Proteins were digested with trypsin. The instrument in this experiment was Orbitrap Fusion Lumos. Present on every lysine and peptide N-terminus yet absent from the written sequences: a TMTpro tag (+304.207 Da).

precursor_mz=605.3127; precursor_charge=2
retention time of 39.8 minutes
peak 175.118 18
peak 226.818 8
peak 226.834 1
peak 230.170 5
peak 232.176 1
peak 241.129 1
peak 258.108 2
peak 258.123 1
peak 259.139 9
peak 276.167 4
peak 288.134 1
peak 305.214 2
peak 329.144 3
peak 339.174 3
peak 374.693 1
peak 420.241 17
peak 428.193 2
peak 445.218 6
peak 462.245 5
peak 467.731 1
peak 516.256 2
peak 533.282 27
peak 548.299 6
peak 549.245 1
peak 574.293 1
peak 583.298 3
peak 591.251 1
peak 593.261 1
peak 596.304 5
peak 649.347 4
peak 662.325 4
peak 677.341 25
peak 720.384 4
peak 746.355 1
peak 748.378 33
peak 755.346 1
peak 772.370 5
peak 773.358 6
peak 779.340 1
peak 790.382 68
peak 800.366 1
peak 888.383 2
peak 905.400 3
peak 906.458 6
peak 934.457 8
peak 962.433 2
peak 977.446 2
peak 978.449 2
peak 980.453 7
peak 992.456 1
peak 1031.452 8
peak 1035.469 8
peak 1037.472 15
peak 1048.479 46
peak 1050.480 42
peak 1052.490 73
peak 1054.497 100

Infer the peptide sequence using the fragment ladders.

Precursor at m/z 605.3127 and 2+, hence neutral mass 1208.611 Da.

y series (read from the C-terminus; start 19.018, water plus a proton):
y1 175.118: +156.100 = R
y2 276.167: +101.049 = T
y3 462.245: +186.078 = W
y4 533.282: +71.037 = A
y5 662.325: +129.043 = E
y6 790.382: +128.057 = Q
Gap between the last y ion and the whole peptide (MH+): 419.24 = D with the terminal +304.21

b series, read from the N-terminus, starting from a proton (1.007):
b1 420.241: +419.234 = D with the terminal +304.21
b2 548.299: +128.058 = Q
b3 677.341: +129.042 = E
b4 748.378: +71.037 = A
b5 934.457: +186.079 = W
From the final b ion to the whole peptide (MH+ minus water): 257.15 = a gap that fits R + T (order open)

The matched peptide is DQEAWTR, calculated mass 1208.611 Da.

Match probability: 99%
Annotation: y1 (175.12), y2 (276.17), y3 (462.25), y4 (533.28), y5 (662.33), y6 (790.38), b1 (420.24), b2 (548.30), b3 (677.34), b4 (748.38), b5 (934.46), y2-NH3 (259.14), y3-NH3 (445.22), y4-NH3 (516.26), y6-H2O (772.37), y6-NH3 (773.36), a3 (649.35), a4 (720.38), a5 (906.46), precursor-H2O 2+ (596.30), internal QE (258.11), internal AW (258.12), internal WT (288.13), internal QEA (329.14), whole tag (305.21)